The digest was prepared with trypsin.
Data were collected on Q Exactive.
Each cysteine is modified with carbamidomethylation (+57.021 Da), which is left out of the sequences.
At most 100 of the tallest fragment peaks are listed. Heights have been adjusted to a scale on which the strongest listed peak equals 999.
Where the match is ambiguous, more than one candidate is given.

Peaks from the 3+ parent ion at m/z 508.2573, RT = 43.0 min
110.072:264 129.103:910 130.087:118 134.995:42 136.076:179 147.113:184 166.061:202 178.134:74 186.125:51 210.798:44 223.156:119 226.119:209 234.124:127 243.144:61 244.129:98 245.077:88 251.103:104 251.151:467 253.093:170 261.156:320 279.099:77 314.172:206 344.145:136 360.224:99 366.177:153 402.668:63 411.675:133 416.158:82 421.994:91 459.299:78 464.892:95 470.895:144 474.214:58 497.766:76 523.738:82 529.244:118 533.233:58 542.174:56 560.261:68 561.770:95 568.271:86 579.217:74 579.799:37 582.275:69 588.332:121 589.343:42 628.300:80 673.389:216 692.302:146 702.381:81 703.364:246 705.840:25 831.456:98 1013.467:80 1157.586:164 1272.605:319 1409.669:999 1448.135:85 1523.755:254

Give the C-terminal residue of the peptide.
K = lysine.

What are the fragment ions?
1409.669	y11
129.103	y1-18
251.151	b2
261.156	y2
1272.605	y10
110.072	imm. H
703.364	y6
147.113	y1
136.076	imm. Y
253.093	internal HD
1157.586	y9
366.177	b3
692.302	b5
344.145	internal DEV
588.332	y5
223.156	a2
130.087	y1-17
529.244	b4
251.103	internal DY-28
360.224	y3
831.456	y7
244.129	y2-17
245.077	internal DE
416.158	internal HDY
523.738	b8-18^2+
628.300	y10-17^2+
459.299	y4
279.099	internal DY
497.766	y8^2+
579.217	internal HDYY
582.275	b9^2+
243.144	y2-18

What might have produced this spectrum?
#1 LHDYYKDEVVNK (99%)

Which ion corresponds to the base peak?
The m/z 1409.669 peak is y11, meaning the last 11 residues (HDYYKDEVVNK), charge 1+.

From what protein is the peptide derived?
Large ribosomal subunit protein uL5 (rplE, P62405, Salmonella typhimurium), residues 4 to 15 (other genes whose proteins hold it: 2).

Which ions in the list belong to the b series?
b2, b3, b4, b5 and b9.